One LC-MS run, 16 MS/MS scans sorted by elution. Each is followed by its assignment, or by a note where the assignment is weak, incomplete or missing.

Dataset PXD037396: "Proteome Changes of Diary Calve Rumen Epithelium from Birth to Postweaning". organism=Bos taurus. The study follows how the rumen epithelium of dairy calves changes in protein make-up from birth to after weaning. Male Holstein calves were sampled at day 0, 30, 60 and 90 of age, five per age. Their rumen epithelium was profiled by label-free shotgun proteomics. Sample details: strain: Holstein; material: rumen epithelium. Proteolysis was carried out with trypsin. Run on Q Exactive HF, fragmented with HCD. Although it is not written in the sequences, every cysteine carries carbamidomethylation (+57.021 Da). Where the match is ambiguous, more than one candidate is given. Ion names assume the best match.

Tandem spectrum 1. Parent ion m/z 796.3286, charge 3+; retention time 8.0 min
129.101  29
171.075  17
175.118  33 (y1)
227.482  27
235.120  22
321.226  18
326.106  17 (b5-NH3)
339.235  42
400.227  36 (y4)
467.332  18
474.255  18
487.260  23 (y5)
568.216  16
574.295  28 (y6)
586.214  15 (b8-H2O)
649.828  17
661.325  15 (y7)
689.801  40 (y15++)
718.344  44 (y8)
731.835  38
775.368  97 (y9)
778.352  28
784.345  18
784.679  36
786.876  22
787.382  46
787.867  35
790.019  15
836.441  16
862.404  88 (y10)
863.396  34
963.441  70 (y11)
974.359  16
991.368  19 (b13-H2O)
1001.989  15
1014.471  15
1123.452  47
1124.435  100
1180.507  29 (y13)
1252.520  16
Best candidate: GGGGNSSSSSSGSPTGCTSGGSSSPGAR
Chance of being right: 90%
Chemical formula: C87H143N33O44S
Precursor mass error: -2.0 ppm
From protein: Aspartyl/asparaginyl beta-hydroxylase (ASPH, Q28056)
Organism: Bos taurus

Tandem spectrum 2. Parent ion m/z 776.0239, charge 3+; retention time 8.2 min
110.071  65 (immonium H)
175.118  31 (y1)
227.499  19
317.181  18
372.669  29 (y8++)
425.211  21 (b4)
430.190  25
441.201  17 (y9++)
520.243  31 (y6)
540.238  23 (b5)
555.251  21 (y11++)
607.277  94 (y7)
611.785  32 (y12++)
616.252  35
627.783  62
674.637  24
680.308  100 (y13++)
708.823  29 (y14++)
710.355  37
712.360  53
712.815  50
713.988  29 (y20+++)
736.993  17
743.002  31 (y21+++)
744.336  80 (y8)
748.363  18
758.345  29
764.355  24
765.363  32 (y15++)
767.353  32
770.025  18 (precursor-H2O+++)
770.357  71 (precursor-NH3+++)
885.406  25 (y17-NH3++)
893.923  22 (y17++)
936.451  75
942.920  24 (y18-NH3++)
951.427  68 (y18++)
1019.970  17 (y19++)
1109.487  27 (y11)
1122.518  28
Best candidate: VSTHDQELGHLNNHHSGGGSSR
Chance of being right: 99%
Chemical formula: C93H144N36O35
Precursor mass error: -4.1 ppm
From protein: EMILIN-1 (EMILIN1, E1BLS8)
Organism: Bos taurus

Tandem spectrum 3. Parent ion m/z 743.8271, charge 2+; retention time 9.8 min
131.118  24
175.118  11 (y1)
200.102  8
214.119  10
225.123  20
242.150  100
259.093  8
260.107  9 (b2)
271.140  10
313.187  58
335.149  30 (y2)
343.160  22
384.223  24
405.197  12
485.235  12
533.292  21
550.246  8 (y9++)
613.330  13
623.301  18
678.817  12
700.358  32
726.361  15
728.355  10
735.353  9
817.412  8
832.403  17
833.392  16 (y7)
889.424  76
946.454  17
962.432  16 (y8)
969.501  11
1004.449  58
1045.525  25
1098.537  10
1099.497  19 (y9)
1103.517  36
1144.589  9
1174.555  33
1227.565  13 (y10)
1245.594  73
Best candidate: MQQHEQALADCR
Chance of being right: 90%
Chemical formula: C58H95N21O21S2
Precursor mass error: -3.8 ppm

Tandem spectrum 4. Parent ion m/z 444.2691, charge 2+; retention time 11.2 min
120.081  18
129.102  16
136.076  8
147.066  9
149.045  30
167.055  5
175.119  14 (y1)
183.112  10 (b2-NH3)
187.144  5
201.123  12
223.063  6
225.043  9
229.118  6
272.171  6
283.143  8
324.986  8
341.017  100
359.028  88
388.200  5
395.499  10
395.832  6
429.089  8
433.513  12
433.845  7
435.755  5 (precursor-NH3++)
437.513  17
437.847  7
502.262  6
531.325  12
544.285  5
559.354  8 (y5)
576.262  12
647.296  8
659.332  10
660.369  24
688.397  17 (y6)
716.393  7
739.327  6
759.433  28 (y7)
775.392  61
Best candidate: KAESILAR
Chance of being right: 90%
Chemical formula: C38H70N12O12
Precursor mass error: +0.0 ppm

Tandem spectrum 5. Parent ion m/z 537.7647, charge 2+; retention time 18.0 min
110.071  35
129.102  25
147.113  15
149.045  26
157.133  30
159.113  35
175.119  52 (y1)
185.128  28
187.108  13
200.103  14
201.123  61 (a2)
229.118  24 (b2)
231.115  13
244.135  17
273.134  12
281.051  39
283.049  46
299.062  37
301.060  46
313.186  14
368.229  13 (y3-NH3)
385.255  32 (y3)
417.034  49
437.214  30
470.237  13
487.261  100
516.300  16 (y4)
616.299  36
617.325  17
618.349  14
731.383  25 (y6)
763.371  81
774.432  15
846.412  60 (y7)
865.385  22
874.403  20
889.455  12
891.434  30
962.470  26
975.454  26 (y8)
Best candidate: VEDNTMPIR
Chance of being right: 99%
Chemical formula: C44H75N13O16S
Precursor mass error: -2.5 ppm
From protein: Heterochromatin protein 1-binding protein 3 (HP1BP3, Q08DU9)
Organism: Bos taurus

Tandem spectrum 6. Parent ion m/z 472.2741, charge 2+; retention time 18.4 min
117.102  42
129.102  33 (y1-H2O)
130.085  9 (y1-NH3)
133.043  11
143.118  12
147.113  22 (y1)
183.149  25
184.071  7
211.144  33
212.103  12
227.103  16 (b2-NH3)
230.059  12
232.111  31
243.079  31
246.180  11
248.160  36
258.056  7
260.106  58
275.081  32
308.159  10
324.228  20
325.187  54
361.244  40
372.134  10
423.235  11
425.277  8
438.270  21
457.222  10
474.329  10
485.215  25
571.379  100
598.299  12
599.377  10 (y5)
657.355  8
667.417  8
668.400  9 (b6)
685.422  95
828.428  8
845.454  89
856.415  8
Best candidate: KDTPLIEK
Chance of being right: 90%
Chemical formula: C42H74N10O14
Precursor mass error: -5.2 ppm
From protein: Broad substrate specificity ATP-binding cassette transporter ABCG2 (ABCG2, Q4GZT4)
Organism: Bos taurus

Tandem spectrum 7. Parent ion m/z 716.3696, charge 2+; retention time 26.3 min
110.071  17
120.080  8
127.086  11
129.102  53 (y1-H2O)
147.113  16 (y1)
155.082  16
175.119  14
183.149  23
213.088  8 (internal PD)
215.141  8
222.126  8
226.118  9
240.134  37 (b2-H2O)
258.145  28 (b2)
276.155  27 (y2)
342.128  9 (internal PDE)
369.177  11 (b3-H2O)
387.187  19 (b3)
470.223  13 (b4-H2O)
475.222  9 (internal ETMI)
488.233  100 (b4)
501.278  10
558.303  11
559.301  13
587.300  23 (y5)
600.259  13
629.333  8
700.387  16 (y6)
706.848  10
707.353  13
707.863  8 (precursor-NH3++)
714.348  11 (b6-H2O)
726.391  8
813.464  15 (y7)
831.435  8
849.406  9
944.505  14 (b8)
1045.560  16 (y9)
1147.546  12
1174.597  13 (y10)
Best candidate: EKETMIIVPDEK
Chance of being right: 99%
Chemical formula: C62H106N14O22S
Precursor mass error: -5.6 ppm
From protein: Mimecan (OGN, P19879)
Organism: Bos taurus

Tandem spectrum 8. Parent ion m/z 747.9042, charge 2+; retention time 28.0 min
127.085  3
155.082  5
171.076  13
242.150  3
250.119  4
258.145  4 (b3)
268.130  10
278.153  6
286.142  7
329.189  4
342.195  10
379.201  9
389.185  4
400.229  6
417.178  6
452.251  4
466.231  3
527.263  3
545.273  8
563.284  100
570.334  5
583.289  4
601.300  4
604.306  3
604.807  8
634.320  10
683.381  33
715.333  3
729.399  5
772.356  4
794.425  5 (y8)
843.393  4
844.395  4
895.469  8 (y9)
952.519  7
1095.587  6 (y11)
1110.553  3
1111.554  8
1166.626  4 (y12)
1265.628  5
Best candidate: SGLAASLTGPHSIAGR
Chance of being right: 90%
Chemical formula: C63H107N21O21
Precursor mass error: -0.8 ppm
From protein: Superoxide dismutase [Cu-Zn] (SOD3, A0AAA9TFG3)
Organism: Bos taurus

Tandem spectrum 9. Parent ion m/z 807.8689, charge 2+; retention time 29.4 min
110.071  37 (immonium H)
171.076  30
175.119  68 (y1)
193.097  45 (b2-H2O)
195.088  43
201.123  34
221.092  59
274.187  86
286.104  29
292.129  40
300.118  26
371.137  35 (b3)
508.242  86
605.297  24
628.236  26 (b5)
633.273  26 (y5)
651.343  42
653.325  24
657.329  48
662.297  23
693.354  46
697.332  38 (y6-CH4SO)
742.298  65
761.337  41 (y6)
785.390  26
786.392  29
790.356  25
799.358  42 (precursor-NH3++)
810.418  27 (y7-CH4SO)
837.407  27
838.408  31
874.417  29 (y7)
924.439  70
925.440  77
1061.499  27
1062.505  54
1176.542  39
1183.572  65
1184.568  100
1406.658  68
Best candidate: (pyro)-QVCEQLIQSHM(ox)SR
Chance of being right: 90%
Chemical formula: C65H107N21O23S2
Precursor mass error: -3.6 ppm
From protein: Collagen alpha-1(XIV) chain (COL14A1, E1BA17)
Organism: Bos taurus
Another precursor seems to contribute: GYAFNHSADFETVR, 2+, precursor 807.37. Ions: b2 221.092, y2 274.187, b3 292.129, y5 651.343, y7 837.407, y8 924.439, y9 1061.499

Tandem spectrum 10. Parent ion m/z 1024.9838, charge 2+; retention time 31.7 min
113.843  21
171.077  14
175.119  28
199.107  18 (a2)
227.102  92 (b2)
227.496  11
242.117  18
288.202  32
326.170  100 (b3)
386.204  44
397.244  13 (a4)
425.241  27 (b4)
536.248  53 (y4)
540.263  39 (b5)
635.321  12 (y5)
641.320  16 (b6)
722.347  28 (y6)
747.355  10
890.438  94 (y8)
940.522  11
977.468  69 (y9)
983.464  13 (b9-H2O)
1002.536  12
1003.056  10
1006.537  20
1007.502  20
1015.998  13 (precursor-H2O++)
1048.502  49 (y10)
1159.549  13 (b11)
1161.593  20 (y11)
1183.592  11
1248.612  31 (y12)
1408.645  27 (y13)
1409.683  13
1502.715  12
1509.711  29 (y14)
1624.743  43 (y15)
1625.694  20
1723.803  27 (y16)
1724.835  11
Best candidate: PEVVDTCSLASPASVCQTK
Chance of being right: 99%
Chemical formula: C84H141N23O32S2
Precursor mass error: -1.2 ppm
From protein: Leukotriene A-4 hydrolase (LTA4H, Q3SZH7)
Organism: Bos taurus

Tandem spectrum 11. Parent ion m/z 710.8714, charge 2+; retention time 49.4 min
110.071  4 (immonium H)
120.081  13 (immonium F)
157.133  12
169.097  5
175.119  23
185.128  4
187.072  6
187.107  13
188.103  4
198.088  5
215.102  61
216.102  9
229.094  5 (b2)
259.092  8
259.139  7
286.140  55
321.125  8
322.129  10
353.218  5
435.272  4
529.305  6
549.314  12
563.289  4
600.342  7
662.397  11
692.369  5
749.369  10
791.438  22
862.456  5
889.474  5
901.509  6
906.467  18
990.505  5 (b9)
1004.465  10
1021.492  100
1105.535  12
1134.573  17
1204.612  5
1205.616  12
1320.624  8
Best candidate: NNFGVTFPIFHK
Chance of being right: 45%
Other candidates: MIMQDKLEKER [5%]

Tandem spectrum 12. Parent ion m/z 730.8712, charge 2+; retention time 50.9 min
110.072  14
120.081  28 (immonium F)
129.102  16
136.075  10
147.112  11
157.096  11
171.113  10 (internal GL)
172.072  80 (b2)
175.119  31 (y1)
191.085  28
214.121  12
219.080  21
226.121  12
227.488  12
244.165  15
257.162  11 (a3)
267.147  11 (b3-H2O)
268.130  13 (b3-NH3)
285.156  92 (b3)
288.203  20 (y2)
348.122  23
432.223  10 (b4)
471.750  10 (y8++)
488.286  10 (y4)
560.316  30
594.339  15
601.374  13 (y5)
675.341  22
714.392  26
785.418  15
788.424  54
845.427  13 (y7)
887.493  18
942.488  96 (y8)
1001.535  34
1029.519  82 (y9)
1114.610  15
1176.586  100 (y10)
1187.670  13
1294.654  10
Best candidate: NGLFSPDEIAEIR
Chance of being right: 99%
Chemical formula: C64H101N17O22
Precursor mass error: -2.0 ppm
From protein: NAD(P)H oxidase (H2O2-forming) (DUOX2, E1BMS3)
Organism: Bos taurus

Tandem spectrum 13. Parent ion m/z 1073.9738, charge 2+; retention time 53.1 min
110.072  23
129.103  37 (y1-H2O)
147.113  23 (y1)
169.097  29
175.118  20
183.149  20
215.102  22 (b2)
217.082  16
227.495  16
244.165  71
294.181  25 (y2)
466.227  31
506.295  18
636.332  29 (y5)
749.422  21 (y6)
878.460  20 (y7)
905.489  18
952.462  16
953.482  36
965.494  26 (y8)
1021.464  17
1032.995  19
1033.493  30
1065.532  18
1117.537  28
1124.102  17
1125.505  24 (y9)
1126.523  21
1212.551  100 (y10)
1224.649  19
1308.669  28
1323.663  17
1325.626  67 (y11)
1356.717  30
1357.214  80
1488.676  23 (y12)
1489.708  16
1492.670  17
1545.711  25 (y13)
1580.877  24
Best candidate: VDTDGNGYISCSELNDLFK
Chance of being right: 90%
Chemical formula: C91H139N23O35S
Precursor mass error: -9.0 ppm
From protein: Lymphocyte cytosolic protein 1 (LCP1, A0A3Q1LSN0)
Organism: Bos taurus

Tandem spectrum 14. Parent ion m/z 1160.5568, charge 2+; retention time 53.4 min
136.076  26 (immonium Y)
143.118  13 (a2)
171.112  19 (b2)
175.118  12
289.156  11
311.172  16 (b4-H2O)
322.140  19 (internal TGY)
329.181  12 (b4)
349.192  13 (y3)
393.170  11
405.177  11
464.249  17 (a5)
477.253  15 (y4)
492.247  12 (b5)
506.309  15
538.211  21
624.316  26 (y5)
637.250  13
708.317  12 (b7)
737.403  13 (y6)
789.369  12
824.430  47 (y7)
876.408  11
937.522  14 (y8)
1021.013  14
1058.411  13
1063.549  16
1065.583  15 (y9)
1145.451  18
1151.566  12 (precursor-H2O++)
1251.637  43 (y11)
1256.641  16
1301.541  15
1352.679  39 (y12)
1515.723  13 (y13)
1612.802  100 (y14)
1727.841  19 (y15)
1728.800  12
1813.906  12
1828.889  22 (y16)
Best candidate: AVTGYTDPYTGEQISLFQAMK
Chance of being right: 99%
Chemical formula: C104H158N24O34S
Precursor mass error: -4.4 ppm
From protein: Epiplakin 1 (EPPK1, A0A3Q1LMV9)
Organism: Bos taurus

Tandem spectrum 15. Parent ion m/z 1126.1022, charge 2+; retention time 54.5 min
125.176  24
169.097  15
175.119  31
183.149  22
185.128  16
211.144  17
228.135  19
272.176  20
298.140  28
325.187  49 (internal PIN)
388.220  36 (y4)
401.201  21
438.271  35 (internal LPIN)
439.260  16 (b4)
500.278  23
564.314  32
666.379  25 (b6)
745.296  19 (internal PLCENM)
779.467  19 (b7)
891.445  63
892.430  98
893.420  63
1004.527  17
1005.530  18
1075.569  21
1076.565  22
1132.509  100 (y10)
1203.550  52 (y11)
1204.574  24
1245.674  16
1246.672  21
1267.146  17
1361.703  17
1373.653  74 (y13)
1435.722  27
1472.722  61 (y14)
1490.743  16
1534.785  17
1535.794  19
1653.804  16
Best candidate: LDLPINIVGLAPLCENMPSGK
Chance of being right: 90%
Chemical formula: C99H167N25O30S2
Precursor mass error: +6.5 ppm
From protein: Cytosol aminopeptidase (LAP3, P00727)
Organism: Bos taurus

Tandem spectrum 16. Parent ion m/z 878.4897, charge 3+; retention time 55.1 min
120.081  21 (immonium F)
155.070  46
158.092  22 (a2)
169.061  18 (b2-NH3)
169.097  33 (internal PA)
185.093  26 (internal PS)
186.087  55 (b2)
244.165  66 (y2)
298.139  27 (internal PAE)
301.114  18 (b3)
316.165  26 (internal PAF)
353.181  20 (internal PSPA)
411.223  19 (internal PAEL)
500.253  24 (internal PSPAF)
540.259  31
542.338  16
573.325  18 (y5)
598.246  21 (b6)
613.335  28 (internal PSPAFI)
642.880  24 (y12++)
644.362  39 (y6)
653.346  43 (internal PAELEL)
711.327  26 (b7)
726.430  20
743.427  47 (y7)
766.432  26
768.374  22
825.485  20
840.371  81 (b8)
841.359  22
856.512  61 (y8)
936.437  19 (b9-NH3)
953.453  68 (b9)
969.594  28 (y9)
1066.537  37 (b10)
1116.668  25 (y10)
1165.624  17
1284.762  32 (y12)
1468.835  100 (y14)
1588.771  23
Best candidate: NADPAELELIVPSPAFILVAESLPK
Chance of being right: 99%
Chemical formula: C122H197N27O37
Precursor mass error: +4.1 ppm
From protein: Collagen alpha-3(VI) chain (COL6A3, E1BB91)
Organism: Bos taurus